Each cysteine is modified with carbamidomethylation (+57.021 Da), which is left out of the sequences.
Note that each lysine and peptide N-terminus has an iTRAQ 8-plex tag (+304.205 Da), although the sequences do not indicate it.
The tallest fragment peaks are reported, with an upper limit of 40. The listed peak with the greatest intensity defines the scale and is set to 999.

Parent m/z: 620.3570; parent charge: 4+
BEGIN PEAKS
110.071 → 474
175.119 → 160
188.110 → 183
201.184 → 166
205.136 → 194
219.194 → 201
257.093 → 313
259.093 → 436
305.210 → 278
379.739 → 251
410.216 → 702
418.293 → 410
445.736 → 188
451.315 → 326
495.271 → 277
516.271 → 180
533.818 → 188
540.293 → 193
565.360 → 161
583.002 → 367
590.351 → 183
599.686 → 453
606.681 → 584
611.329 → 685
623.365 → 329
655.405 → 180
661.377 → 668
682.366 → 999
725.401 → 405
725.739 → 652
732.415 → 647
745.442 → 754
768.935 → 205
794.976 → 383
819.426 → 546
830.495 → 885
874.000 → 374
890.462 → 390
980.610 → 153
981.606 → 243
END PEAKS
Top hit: LGADAPLKDVAHAAFFAR
Match probability: 0.99
PTMs: only the fixed ones; Theoretical neutral mass: 2477.4004 Da; Precursor mass error: -0.6 ppm; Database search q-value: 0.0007; Protein: Xanthine dehydrogenase (PHATRDRAFT_15968, B7GAV1); Protein positions: 1153-1170; Taxon: Phaeodactylum tricornutum; Measured neutral mass: 2477.399 Da; Order not shown by the fragments: G2-D4, P6-L7, K8-D9, F15-A17
Matched peaks: 110.07 [immonium H] | 175.12 [y1] | 305.21 [whole tag] | 410.22 [y7^2+] | 418.29 [b1] | 445.74 [y8^2+] | 495.27 [y9^2+] | 540.29 [y4] | 583.00 [y13^3+] | 599.69 [b12^3+] | 606.68 [y14^3+] | 611.33 [y5] | 623.37 [b13^3+] | 661.38 [b4] | 682.37 [y6] | 732.42 [b5] | 745.44 [b9^2+] | 768.94 [y11^2+] | 794.98 [b10^2+] | 819.43 [y7] | 830.50 [b11^2+] | 874.00 [y13^2+] | 890.46 [y8]

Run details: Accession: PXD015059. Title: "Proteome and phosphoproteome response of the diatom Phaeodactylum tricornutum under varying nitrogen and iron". The sample material stems from Phaeodactylum tricornutum. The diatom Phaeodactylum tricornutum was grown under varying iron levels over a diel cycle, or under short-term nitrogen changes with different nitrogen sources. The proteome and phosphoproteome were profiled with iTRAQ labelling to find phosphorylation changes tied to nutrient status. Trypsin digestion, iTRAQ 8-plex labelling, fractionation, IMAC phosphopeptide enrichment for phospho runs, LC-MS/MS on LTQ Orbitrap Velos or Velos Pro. The sample: material: cells. The proteins underwent trypsin digestion. Mass spectrometer used: LTQ Orbitrap Velos.